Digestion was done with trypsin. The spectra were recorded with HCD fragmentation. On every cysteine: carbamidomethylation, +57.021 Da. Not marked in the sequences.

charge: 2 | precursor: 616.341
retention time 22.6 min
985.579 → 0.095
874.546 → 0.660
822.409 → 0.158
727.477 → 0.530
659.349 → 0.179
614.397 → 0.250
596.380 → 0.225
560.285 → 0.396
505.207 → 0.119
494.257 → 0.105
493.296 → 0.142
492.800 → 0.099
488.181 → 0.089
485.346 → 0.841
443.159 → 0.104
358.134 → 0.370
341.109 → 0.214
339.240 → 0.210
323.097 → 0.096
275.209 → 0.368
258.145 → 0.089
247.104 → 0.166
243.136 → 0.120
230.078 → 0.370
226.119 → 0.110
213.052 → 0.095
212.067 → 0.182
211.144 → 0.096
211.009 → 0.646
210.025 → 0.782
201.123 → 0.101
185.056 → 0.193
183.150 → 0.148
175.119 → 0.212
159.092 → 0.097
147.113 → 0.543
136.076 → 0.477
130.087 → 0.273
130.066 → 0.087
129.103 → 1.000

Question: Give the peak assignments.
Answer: y1 (147.113) | y2 (275.209) | y4 (485.346) | y5 (614.397) | y6 (727.477) | y7 (874.546) | b2 (230.078) | b3 (358.134) | b4 (505.207) | y1-H2O (129.103) | y1-NH3 (130.087) | y5-H2O (596.380) | y8-NH3 (985.579) | y8-H2O²⁺ (492.800) | y8-NH3²⁺ (493.296) | b2-H2O (212.067) | b2-NH3 (213.052) | b3-NH3 (341.109) | b4-NH3 (488.181) | internal PI-CO (183.150) | internal PI (211.144) | internal IE (243.136) | internal PIK (339.240)

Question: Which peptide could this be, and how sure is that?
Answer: {"DNQFIEPIKK": 0.99}